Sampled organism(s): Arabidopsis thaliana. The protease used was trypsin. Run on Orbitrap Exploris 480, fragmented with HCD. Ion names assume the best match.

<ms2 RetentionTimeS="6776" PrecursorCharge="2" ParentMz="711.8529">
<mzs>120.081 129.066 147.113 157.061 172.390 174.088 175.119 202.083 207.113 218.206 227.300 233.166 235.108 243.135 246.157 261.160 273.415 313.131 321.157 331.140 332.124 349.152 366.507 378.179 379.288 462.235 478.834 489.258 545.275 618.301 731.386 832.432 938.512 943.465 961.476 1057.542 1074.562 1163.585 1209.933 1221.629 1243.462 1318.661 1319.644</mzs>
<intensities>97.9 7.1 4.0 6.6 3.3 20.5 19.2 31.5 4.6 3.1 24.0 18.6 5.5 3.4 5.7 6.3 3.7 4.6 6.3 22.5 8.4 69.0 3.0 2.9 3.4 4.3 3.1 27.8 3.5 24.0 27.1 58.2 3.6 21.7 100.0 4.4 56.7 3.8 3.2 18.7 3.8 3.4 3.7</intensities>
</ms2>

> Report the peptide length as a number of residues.
It has 12 residues.

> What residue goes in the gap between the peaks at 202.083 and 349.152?
The match is phenylalanine (F): gap 147.069, residue mass 147.068.

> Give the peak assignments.
961.476 y8 | 120.081 imm F | 349.152 b3 | 832.432 y7 | 1074.562 y9 | 202.083 b2 | 489.258 y4 | 731.386 y6 | 618.301 y5 | 331.140 b3-H2O | 943.465 y8-H2O | 174.088 a2 | 175.119 y1 | 1221.629 y10 | 233.166 int. FI-CO | 332.124 b3-NH3 | 261.160 int. FI | 321.157 a3 | 246.157 y2 | 235.108 int. SF | 207.113 int. SF-CO | 1057.542 y9-NH3 | 462.235 b4 | 243.135 int. IE

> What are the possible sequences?
NSFIETLEGWAR - 0.99

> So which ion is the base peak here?
Assignment for m/z 961.476: y8, i.e. the last 8 residues (ETLEGWAR), charge 1+.

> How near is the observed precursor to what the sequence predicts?
By calculation the m/z is 711.8542, which means an error of -1.9 ppm.

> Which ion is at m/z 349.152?
Peak at m/z 349.152, assigned b3: the first 3 residues (NSF), charge 1+.

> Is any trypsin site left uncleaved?
None present.